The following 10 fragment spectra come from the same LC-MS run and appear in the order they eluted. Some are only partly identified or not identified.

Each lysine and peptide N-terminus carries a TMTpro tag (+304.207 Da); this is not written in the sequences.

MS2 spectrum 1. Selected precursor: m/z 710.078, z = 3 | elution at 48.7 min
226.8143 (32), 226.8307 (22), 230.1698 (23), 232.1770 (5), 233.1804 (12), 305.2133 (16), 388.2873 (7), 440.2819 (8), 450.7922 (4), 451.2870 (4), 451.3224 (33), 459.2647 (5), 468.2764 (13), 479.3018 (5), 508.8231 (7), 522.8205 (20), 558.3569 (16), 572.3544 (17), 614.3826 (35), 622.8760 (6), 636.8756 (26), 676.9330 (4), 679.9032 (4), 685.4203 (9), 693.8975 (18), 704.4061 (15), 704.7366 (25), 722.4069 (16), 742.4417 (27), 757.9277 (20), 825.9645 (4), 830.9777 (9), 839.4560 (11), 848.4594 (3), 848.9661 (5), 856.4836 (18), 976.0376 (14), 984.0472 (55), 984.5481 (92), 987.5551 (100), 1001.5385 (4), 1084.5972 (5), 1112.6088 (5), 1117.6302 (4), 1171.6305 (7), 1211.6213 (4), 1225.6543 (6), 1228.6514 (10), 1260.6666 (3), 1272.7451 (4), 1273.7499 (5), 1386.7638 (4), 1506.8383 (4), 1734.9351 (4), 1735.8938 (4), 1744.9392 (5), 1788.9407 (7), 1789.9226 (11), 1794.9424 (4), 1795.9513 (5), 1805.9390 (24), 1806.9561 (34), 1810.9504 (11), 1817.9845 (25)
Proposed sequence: YKGSVENGAYK
Match confidence: secure, 99%
Explained intensity: 39%
Cleavages seen: 10 of 10
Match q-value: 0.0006
Measured neutral mass: 2127.212 Da
Peak labels: 614.3826 is y2+, 451.3224 is y1+, 742.4417 is y4+, 636.8756 is b6++, 704.7366 is precursor-NH3+++ isotope, 757.9277 is b9++, 522.8205 is b4++, 856.4836 is y5+, 693.8975 is b7++, 572.3544 is b5++, 722.4069 is b8++, 305.2133 is whole tag, 704.4061 is precursor-NH3+++, 468.2764 is b1+, 839.4560 is b10++, 1228.6514 is y9+, 830.9777 is y10++, 685.4203 is y3+, 440.2819 is a1+, 1171.6305 is y8+, 479.3018 is b3++, 1273.7499 is b6+ isotope, 1084.5972 is y7+, 1211.6213 is y9-NH3+, 450.7922 is b2++, 1272.7451 is b6+

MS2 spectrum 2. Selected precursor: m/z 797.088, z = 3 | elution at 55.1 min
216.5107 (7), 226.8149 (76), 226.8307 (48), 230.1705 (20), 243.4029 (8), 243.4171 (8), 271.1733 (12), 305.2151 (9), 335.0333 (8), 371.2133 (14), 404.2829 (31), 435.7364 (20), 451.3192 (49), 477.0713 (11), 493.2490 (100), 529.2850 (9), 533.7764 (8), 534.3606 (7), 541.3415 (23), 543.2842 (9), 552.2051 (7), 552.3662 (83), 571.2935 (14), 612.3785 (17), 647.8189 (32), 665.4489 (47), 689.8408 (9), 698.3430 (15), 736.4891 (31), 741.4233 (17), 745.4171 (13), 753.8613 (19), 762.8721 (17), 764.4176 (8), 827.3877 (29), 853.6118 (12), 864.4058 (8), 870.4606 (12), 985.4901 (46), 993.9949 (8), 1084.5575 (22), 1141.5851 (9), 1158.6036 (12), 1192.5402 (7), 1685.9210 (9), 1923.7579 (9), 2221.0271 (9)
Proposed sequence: VHAEEDVGH[+15.9949]TEEALTK
Match confidence: probable, 90%
Explained intensity: 68%
Cleavages seen: 15 of 15
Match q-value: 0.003
From protein: Iron-containing redox enzyme family protein (Bd2464, Q6MKD5)
Measured neutral mass: 2388.242 Da
Peak labels: 493.2490 is b6++, 552.3662 is y2+, 451.3192 is y1+, 665.4489 is y3+, 985.4901 is b6+, 647.8189 is b9++, 404.2829 is b1+, 736.4891 is y4+, 827.3877 is b12++, 541.3415 is b2+, 1084.5575 is b7+, 435.7364 is b5++, 753.8613 is b11-H2O++, 612.3785 is b3+, 741.4233 is b4+, 762.8721 is b11++, 698.3430 is b10++, 571.2935 is b8++, 371.2133 is b4++, 271.1733 is b2++, 870.4606 is b5+, 305.2151 is whole tag, 1141.5851 is b8+, 533.7764 is b7-H2O++, 534.3606 is y2-H2O+

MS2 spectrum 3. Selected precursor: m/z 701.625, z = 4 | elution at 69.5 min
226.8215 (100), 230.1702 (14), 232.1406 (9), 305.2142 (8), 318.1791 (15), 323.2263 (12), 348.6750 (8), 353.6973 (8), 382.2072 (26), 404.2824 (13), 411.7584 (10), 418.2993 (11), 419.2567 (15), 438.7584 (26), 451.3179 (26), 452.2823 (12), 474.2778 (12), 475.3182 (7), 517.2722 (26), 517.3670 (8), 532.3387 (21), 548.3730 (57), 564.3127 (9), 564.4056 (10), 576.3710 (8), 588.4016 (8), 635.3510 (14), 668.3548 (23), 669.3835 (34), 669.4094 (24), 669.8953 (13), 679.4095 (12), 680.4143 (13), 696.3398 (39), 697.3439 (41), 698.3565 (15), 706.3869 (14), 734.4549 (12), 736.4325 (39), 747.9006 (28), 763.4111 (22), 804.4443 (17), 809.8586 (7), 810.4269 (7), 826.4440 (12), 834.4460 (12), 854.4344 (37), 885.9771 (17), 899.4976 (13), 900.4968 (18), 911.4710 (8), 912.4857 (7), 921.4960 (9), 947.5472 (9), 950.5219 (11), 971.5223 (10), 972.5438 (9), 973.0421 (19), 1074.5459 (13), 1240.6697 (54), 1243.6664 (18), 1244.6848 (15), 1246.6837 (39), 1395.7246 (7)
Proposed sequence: MQAAGAQAYLVNTGWN[+0.9840]GTGKR
Match confidence: probable, 85%
Alternative assignments: MQAAGAQAYLVN[+0.9840]TGWNGTGKR [outside chance, 10%]
The site of the modification is ambiguous.
Explained intensity: 15%
Cleavages seen: 11 of 20
Measured neutral mass: 2802.471 Da
Peak labels for the leading candidate: 747.9006 is y11++, 763.4111 is b5+, 804.4443 is y12++, 885.9771 is y13++, 706.3869 is b4+, 635.3510 is b3+, 834.4460 is b6+, 411.7584 is y5++, 564.3127 is b2+, 921.4960 is y14++, 305.2142 is whole tag, 1395.7246 is y10+, 912.4857 is y14-H2O++

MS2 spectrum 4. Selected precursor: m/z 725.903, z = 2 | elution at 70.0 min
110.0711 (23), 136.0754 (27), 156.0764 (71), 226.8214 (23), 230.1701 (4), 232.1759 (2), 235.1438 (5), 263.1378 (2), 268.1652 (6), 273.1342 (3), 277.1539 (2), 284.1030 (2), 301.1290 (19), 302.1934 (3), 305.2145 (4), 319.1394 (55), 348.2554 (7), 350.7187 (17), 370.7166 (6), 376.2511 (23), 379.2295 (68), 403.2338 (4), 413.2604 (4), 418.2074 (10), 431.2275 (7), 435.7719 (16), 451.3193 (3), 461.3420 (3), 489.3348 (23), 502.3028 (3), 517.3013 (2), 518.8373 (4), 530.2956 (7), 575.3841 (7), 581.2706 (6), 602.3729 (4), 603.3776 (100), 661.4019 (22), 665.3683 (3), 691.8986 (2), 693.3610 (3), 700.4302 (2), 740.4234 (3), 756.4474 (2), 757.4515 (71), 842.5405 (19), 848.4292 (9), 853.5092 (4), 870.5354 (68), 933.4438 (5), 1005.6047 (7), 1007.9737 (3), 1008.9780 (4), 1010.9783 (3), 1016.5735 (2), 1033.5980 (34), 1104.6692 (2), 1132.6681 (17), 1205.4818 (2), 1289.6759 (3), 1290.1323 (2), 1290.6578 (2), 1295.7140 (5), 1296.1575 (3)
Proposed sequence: ALNPGLYVYH
Match confidence: secure, 99%
Explained intensity: 74%
Cleavages seen: 9 of 9
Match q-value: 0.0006
From protein: Copper-containing nitrite reductase (Bd2608, Q6MK08)
Measured neutral mass: 1449.791 Da
Peak labels: 603.3776 is b3+, 156.0764 is y1+, 757.4515 is b5+, 870.5354 is b6+, 319.1394 is y2+, 1033.5980 is b7+, 136.0754 is immonium Y, 376.2511 is b1+, 110.0711 is immonium H, 489.3348 is b2+, 842.5405 is a6+, 301.1290 is y2-H2O+, 1132.6681 is b8+, 418.2074 is y3+, 848.4292 is y7+, 1005.6047 is a7+, 431.2275 is internal-PGLY, 575.3841 is a3+, 348.2554 is a1+, 530.2956 is internal-PGLYV, 581.2706 is y4+, 268.1652 is internal-PGL, 235.1438 is internal-YV-CO, 305.2145 is whole tag, 853.5092 is b6-NH3+, 740.4234 is b5-NH3+, 461.3420 is a2+, 693.3610 is internal-PGLYVY, 263.1378 is internal-YV, 277.1539 is internal-LY, 700.4302 is b4+, 1104.6692 is a8+, 1016.5735 is b7-NH3+

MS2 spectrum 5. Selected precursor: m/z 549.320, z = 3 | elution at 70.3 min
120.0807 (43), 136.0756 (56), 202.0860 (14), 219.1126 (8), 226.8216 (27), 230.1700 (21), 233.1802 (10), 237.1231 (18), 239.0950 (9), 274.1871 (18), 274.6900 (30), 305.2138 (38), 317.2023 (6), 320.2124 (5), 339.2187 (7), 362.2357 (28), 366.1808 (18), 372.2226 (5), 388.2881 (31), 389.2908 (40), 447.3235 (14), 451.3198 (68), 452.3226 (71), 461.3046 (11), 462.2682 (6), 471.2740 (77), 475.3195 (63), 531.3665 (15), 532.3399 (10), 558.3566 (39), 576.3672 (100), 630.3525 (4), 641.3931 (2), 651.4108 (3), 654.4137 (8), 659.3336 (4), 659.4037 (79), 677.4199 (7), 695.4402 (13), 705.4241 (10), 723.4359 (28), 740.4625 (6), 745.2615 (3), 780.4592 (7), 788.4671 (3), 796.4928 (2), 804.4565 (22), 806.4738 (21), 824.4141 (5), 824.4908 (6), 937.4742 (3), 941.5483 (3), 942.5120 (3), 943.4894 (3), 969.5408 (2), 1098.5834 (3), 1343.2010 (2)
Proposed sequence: unidentified
Measured neutral mass: 1644.938 Da

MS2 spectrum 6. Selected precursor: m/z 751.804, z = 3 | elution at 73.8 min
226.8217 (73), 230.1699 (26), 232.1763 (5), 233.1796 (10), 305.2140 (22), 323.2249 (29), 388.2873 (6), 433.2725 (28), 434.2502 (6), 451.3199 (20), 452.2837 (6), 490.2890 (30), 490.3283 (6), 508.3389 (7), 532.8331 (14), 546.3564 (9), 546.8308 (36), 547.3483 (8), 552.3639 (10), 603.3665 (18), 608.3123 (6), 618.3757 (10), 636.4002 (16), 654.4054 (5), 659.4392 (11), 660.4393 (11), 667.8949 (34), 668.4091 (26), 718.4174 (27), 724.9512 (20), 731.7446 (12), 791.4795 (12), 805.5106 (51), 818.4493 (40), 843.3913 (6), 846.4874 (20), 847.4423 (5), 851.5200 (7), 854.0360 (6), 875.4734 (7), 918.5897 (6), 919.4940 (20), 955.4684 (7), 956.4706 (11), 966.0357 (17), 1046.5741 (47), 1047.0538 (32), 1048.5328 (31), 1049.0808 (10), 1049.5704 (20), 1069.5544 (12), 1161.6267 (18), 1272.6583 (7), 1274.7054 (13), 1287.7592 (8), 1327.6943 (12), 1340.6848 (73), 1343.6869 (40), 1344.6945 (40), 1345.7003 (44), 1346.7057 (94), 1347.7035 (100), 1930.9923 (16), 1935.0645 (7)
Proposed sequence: Q[+0.9840]LALDGKLPGVTK
Match confidence: favoured, 65%
Alternative assignments: other [outside chance, 35%]
Measured neutral mass: 2252.390 Da
Peak labels: 805.5106 is y5+, 668.4091 is b7++, 305.2140 is whole tag, 724.9512 is b8++, 846.4874 is b5+, 451.3199 is y1+, 618.3757 is b3+, 552.3639 is y2+, 547.3483 is b2+, 851.5200 is b11++, 918.5897 is y6+, 854.0360 is y11++, 434.2502 is b1+

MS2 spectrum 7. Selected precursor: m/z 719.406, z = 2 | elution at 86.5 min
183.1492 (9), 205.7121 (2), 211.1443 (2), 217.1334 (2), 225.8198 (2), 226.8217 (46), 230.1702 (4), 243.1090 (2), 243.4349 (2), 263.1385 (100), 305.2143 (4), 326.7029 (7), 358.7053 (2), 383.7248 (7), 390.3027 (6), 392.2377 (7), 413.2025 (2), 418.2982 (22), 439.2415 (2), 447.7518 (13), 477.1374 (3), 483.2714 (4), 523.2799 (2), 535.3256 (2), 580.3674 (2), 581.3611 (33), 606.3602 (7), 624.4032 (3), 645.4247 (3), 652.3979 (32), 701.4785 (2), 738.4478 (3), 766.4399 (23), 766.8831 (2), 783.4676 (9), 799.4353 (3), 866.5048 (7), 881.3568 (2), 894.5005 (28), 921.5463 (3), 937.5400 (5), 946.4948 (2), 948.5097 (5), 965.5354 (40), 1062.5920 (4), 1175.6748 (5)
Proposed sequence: LYANQAPIPF
Match confidence: secure, 99%
Explained intensity: 70%
Cleavages seen: 8 of 9
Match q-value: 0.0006
From protein: Outer membrane beta-barrel domain-containing protein (Bd0828, Q6MPM0)
Measured neutral mass: 1436.797 Da
Peak labels: 263.1385 is y2+, 965.5354 is b6+, 581.3611 is b2+, 652.3979 is b3+, 894.5005 is b5+, 766.4399 is b4+, 418.2982 is b1+, 183.1492 is internal-PI-CO, 866.5048 is a5+, 390.3027 is a1+, 937.5400 is a6+, 1175.6748 is b8+, 948.5097 is b6-NH3+, 1062.5920 is b7+, 305.2143 is whole tag, 624.4032 is a3+, 738.4478 is a4+, 211.1443 is internal-PI, 243.1090 is internal-NQ

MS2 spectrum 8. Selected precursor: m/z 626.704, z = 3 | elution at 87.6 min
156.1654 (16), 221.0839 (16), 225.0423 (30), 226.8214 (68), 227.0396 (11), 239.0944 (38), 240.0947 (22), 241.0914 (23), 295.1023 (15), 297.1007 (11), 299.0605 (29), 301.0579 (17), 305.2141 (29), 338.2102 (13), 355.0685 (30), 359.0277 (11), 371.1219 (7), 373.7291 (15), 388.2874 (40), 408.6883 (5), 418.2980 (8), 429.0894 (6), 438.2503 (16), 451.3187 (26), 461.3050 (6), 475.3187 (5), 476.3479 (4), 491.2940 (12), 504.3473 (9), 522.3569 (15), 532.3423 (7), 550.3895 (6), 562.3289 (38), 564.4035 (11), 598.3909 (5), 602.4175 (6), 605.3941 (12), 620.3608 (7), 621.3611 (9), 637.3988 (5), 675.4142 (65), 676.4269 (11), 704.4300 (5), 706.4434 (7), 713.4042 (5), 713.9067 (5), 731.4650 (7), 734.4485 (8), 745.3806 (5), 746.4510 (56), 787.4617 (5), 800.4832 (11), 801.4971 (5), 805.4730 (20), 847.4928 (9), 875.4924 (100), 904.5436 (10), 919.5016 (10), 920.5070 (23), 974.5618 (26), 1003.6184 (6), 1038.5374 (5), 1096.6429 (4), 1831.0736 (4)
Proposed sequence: WALAEVVET[-18.0106]AKA
Match confidence: favoured, 80%
Alternative assignments: WALAEVVE[-18.0106]TAKA [outside chance, 10%]; other [outside chance, 10%]
The site of the modification is ambiguous.
From protein: Small ribosomal subunit protein uS17 (rpsQ, Q6MJ23)
Measured neutral mass: 1877.090 Da
Peak labels for the leading candidate: 875.4924 is b5+, 675.4142 is b3+, 746.4510 is b4+, 562.3289 is b2+, 305.2141 is whole tag, 974.5618 is b6+, 805.4730 is y5+, 522.3569 is y2+, 491.2940 is b1+, 676.4269 is y4+, 904.5436 is y6+, 504.3473 is y2-H2O+, 847.4928 is a5+, 1003.6184 is y7+, 787.4617 is y5-H2O+

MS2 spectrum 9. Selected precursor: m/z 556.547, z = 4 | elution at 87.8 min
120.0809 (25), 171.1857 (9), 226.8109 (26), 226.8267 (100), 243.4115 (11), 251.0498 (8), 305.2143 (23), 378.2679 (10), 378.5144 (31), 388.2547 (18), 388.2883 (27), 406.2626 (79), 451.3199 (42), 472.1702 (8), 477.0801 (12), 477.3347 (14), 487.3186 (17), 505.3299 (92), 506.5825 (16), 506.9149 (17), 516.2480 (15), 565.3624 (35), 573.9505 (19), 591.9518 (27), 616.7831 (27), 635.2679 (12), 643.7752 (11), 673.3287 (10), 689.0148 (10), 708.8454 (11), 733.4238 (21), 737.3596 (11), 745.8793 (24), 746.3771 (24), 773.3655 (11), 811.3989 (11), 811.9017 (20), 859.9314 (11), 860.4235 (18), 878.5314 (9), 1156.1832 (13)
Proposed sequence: TVPMFNEALAELNK with a calcium ion in place of two protons (+37.947 Da); the site is not settled
Match confidence: probable, 90%
Measured neutral mass: 2222.159 Da
Peak labels: 505.3299 is b2+, 406.2626 is b1+, 451.3199 is y1+, 565.3624 is y2+, 120.0809 is immonium F, 746.3771 is y10++ isotope, 745.8793 is y10++, 305.2143 is whole tag, 733.4238 is b4+, 811.9017 is y11++ isotope, 487.3186 is b2-H2O+, 477.3347 is a2+, 811.3989 is y11++, 859.9314 is y12++, 737.3596 is y10-NH3++, 378.2679 is a1+, 878.5314 is y5+

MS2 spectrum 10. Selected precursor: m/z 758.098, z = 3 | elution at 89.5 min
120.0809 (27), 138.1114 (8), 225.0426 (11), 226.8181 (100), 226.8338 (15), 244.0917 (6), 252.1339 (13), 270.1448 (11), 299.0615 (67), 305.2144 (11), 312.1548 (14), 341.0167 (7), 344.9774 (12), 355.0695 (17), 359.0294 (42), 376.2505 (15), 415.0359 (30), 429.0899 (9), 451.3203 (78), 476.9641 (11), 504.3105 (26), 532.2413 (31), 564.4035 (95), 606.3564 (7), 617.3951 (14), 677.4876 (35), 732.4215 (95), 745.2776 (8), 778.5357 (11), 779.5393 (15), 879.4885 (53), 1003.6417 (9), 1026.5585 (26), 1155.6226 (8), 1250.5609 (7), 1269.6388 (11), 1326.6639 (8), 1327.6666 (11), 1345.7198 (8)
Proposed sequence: AQLDFFQN[+0.9840]GPATLLK
Match confidence: probable, 95%
Alternative assignments: AQLDFFQ[+0.9840]NGPATLLK [outside chance, 5%]
The site of the modification is ambiguous.
Explained intensity: 57%
Cleavages seen: 12 of 14
From protein: Lipoprotein (Bd1261, Q6MNJ2)
Measured neutral mass: 2271.272 Da
Peak labels for the leading candidate: 564.4035 is y2+, 732.4215 is b4+, 451.3203 is y1+, 879.4885 is b5+, 677.4876 is y3+, 120.0809 is immonium F, 504.3105 is b2+, 1026.5585 is b6+, 376.2505 is b1+, 617.3951 is b3+, 252.1339 is internal-PAT-H2O, 270.1448 is internal-PAT, 1327.6666 is b9+ isotope, 305.2144 is whole tag, 778.5357 is y4+, 1269.6388 is b8+, 1003.6417 is y7+, 1326.6639 is b9+, 244.0917 is internal-QN[+0.9840]

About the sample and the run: Proteins were subjected to digestion with trypsin. Data acquired on Orbitrap Fusion Lumos.